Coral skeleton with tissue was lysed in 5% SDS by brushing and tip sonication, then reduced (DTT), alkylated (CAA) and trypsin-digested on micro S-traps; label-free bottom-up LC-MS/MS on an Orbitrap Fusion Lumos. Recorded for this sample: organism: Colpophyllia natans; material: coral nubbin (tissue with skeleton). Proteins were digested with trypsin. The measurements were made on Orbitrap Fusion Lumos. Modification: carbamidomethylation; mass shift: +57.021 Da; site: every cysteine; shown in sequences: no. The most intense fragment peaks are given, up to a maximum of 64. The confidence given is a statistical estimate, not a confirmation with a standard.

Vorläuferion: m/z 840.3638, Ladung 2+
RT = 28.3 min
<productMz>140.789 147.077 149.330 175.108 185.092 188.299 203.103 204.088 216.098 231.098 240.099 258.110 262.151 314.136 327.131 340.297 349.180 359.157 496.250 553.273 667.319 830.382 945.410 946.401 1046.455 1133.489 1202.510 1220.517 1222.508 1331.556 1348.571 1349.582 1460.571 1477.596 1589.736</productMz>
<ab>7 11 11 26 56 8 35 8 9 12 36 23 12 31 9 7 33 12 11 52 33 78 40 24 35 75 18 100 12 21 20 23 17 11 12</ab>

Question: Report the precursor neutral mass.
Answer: 1678.713 Da, from (m/z − 1.00728) × 2.

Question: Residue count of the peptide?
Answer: Length: 15 residues.

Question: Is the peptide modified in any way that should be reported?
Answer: Yes, namely deamidation on N8.

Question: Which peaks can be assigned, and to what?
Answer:
- 262.15: y2
- 349.18: y3
- 496.25: y4
- 553.27: y5
- 667.32: y6
- 830.38: y7
- 945.41: y8
- 1046.46: y9
- 1133.49: y10
- 1220.52: y11
- 1348.57: y12
- 1477.60: y13
- 203.10: b2
- 1331.56: b12
- 1202.51: y11-H2O
- 1460.57: y13-NH3
- 185.09: b2-H2O
- 314.14: b3-H2O
- 175.11: a2
- 216.10: internal-QS
- 231.10: internal-TE
- 240.10: internal-EQ-H2O
- 258.11: internal-EQ
- 359.16: internal-TEQ
- 1349.58: y12 isotope

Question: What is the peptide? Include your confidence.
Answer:
1. TTEQSSTN[Deamidated]YNGFSSR | firm, 99%

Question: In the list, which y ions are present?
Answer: y2, y3, y4, y5, y6, y7, y8, y9, y10, y11, y12 and y13.

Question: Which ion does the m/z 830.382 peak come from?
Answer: Identity of m/z 830.382: y7 - the last 7 residues (YNGFSSR), charge 1+.

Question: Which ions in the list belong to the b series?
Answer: b2 and b12.